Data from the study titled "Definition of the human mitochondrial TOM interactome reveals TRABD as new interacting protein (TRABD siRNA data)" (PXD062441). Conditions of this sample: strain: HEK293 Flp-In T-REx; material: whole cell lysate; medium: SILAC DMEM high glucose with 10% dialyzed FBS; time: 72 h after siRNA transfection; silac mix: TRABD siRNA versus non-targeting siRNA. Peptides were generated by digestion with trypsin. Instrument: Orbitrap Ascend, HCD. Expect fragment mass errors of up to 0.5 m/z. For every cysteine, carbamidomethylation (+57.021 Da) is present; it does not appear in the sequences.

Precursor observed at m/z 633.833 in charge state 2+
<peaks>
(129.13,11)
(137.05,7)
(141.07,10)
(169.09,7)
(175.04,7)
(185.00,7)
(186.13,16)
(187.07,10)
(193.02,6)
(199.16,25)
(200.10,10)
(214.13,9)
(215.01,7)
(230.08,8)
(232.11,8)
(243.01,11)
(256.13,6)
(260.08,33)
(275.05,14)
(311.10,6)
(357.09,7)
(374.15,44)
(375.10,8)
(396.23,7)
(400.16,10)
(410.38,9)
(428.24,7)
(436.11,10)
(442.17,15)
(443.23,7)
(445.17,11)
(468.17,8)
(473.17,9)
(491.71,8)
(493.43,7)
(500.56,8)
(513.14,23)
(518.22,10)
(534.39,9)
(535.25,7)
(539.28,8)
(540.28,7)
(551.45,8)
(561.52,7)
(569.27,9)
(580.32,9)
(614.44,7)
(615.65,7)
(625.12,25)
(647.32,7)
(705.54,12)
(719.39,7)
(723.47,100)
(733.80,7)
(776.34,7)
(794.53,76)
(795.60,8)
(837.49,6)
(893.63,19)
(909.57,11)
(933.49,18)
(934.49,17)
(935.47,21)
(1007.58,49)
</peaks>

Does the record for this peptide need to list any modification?
Yes. On the peptide: a heavy SILAC label on K12.

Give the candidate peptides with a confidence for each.
VCNVAPIAGETK[Label:13C(6)15N(2)], 0.99

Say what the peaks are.
256.13 -> y2, 442.17 -> y4, 513.14 -> y5, 723.47 -> y7, 794.53 -> y8, 893.63 -> y9, 1007.58 -> y10, 260.08 -> b2, 374.15 -> b3, 473.17 -> b4, 137.05 -> y1-H2O, 776.34 -> y8-H2O, 357.09 -> b3-NH3, 232.11 -> a2, 445.17 -> a4, 625.12 -> prec-H2O(2+), 375.10 -> b3 M+1, 795.60 -> y8 M+1

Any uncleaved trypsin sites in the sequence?
No missed sites.

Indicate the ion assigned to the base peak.
That's y7 at m/z 723.47, in other words the last 7 residues (PIAGETK), charge 1+.

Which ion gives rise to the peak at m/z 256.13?
The peak at m/z 256.13 is assigned to y2, which represents the last 2 residues (TK), charge 1+.

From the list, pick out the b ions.
b2, b3 and b4.